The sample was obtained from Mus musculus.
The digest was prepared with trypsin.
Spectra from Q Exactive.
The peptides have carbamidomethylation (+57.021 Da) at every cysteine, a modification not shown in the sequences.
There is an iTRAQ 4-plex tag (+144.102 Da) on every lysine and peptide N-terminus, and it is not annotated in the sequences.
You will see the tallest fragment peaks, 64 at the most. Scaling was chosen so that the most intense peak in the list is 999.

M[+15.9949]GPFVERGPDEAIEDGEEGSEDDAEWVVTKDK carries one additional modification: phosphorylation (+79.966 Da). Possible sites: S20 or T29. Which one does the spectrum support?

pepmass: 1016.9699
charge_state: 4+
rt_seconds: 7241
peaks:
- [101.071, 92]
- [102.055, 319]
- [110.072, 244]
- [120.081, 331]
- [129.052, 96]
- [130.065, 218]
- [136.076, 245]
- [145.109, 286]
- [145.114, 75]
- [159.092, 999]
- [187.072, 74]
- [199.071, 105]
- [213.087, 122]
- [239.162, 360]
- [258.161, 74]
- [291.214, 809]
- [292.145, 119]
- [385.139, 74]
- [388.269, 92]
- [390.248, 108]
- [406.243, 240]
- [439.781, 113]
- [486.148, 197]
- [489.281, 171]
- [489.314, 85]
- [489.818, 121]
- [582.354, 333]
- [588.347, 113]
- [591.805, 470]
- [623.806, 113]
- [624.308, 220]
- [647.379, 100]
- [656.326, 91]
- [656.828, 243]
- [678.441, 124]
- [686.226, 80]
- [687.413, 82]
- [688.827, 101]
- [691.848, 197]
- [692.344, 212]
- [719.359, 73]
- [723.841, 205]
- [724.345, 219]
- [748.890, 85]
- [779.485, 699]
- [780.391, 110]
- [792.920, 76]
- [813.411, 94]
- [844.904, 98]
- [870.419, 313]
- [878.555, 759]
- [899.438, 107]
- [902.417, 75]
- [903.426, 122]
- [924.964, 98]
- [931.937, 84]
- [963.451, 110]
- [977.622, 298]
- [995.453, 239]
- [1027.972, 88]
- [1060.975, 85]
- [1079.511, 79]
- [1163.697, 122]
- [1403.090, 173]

The observation of y7++ at 582.354, y4 at 779.485 and y5 at 878.555 is consistent with S20 and inconsistent with T29. The answer is S20, corresponding to M[+15.9949]GPFVERGPDEAIEDGEEGS[+79.9663]EDDAEWVVTKDK.

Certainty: confident
Fragment assignments:
102.055  immonium E
120.081  immonium F
145.109  tag ion
159.092  immonium W
187.072  internal GE
213.087  internal PD
291.214  y1
292.145  b1
390.248  y4++
406.243  y2
439.781  y5++
489.281  internal TKD
489.314  y6++
582.354  y7++
588.347  internal VTKD
623.806  b10++
678.441  y3
692.344  b5
723.841  b12++
724.345  b12++ isotope
779.485  y4
780.391  b13++
844.904  b14++
878.555  y5
902.417  b15++
924.964  y14-H3PO4++
977.622  y6
995.453  b17++
1163.697  y7